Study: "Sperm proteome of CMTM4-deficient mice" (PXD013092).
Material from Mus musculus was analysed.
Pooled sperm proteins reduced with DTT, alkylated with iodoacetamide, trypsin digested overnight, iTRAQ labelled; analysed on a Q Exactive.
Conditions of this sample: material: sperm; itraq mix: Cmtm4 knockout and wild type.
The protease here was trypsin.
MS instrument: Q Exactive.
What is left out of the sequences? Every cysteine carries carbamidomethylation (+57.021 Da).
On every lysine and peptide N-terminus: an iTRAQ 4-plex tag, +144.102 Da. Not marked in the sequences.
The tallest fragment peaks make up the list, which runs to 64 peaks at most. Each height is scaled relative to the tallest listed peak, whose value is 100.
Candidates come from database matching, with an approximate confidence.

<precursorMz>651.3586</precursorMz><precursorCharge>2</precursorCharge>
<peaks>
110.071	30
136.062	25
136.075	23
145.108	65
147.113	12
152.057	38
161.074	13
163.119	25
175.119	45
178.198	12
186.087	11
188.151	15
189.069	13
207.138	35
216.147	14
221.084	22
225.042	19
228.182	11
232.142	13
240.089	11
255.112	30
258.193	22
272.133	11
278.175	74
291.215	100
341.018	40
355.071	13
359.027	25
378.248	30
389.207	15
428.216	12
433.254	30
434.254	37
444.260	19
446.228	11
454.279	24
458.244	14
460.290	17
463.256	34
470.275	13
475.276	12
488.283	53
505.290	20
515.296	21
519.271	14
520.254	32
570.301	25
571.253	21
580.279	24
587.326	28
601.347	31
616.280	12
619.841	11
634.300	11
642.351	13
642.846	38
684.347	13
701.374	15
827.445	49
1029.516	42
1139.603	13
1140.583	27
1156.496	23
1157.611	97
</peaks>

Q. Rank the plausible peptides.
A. SSRPEFYK
Estimated probability: 95%
Lower-ranked matches: -

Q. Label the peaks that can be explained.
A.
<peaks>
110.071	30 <n/a>
136.062	25 <n/a>
136.075	23 <immonium Y>
145.108	65 <tag ion>
147.113	12 <n/a>
152.057	38 <n/a>
161.074	13 <n/a>
163.119	25 <n/a>
175.119	45 <n/a>
178.198	12 <n/a>
186.087	11 <n/a>
188.151	15 <n/a>
189.069	13 <n/a>
207.138	35 <n/a>
216.147	14 <n/a>
221.084	22 <n/a>
225.042	19 <n/a>
228.182	11 <n/a>
232.142	13 <b1>
240.089	11 <n/a>
255.112	30 <n/a>
258.193	22 <n/a>
272.133	11 <n/a>
278.175	74 <n/a>
291.215	100 <y1>
341.018	40 <n/a>
355.071	13 <n/a>
359.027	25 <n/a>
378.248	30 <n/a>
389.207	15 <n/a>
428.216	12 <n/a>
433.254	30 <n/a>
434.254	37 <n/a>
444.260	19 <n/a>
446.228	11 <n/a>
454.279	24 <y2>
458.244	14 <n/a>
460.290	17 <n/a>
463.256	34 <n/a>
470.275	13 <n/a>
475.276	12 <b3>
488.283	53 <n/a>
505.290	20 <n/a>
515.296	21 <n/a>
519.271	14 <n/a>
520.254	32 <n/a>
570.301	25 <n/a>
571.253	21 <n/a>
580.279	24 <n/a>
587.326	28 <n/a>
601.347	31 <y3>
616.280	12 <n/a>
619.841	11 <n/a>
634.300	11 <n/a>
642.351	13 <p-H2O 2+>
642.846	38 <p-NH3 2+>
684.347	13 <b5-NH3>
701.374	15 <b5>
827.445	49 <y5>
1029.516	42 <n/a>
1139.603	13 <n/a>
1140.583	27 <n/a>
1156.496	23 <n/a>
1157.611	97 <n/a>
</peaks>